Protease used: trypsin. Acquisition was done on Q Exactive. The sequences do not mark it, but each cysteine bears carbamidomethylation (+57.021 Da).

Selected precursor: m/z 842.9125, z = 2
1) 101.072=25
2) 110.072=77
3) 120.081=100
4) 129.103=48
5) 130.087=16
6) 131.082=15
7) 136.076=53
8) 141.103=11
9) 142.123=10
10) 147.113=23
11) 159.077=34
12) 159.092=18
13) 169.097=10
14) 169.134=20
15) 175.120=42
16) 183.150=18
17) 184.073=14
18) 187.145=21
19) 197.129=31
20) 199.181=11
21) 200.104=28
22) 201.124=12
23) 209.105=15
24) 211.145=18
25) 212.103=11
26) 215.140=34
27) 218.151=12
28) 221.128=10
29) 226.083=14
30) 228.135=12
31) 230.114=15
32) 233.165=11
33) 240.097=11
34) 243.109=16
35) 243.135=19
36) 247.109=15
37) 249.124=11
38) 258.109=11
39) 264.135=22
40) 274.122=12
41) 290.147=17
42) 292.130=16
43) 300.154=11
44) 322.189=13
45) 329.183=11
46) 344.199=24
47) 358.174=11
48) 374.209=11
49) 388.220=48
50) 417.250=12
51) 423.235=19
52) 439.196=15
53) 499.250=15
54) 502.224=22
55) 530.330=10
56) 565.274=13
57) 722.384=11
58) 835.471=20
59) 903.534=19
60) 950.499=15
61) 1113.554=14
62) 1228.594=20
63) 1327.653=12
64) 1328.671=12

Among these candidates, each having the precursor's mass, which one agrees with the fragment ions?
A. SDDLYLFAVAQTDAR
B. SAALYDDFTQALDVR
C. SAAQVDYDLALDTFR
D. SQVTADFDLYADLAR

The answer is C, SAAQVDYDLALDTFR. b and y ion matches: 1 for A, 3 for B, 12 for C and 1 for D.

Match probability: 0.99
Peak assignments:
* 101.072 = immonium Q
* 120.081 = immonium F
* 131.082 = a2
* 136.076 = immonium Y
* 159.077 = b2
* 175.120 = y1
* 212.103 = b3-H2O
* 230.114 = b3
* 300.154 = int. DLA
* 322.189 = y2
* 358.174 = b4
* 423.235 = y3
* 722.384 = y6
* 835.471 = y7
* 950.499 = y8
* 1113.554 = y9
* 1228.594 = y10
* 1327.653 = y11